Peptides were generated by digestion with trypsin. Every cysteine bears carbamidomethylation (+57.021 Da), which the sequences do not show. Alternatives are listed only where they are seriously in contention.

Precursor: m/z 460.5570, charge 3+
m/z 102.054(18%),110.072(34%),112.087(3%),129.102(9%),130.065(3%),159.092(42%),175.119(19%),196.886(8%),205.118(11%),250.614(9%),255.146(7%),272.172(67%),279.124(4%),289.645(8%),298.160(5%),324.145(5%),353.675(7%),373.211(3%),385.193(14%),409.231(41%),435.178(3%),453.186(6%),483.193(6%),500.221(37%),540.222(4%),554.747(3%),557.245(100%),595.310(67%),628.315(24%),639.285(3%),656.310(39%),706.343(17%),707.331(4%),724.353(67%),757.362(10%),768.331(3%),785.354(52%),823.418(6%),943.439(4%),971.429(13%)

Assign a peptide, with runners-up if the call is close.
1) RNNDGVEWHPR (prob. 0.99)

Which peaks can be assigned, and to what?
557.245 = b5; 272.172 = y2; 595.310 = y4; 724.353 = y5; 785.354 = b7; 159.092 = imm(W); 409.231 = y3; 656.310 = b6; 500.221 = b4; 110.072 = imm(H); 628.315 = a6; 175.119 = y1; 102.054 = imm(E); 706.343 = y5-H2O; 385.193 = b3; 971.429 = b8; 205.118 = y3(2+); 757.362 = a7; 250.614 = b4(2+); 289.645 = y4-NH3(2+); 255.146 = y2-NH3; 353.675 = y5-H2O(2+); 483.193 = b4-NH3; 453.186 = internal-EWH; 823.418 = y6; 298.160 = y4(2+); 324.145 = internal-WH; 540.222 = b5-NH3; 943.439 = a8; 279.124 = b5(2+); 707.331 = y5-NH3; 554.747 = b9(2+); 639.285 = b6-NH3; 768.331 = b7-NH3; 435.178 = internal-EWH-H2O; 112.087 = imm(R-NH3)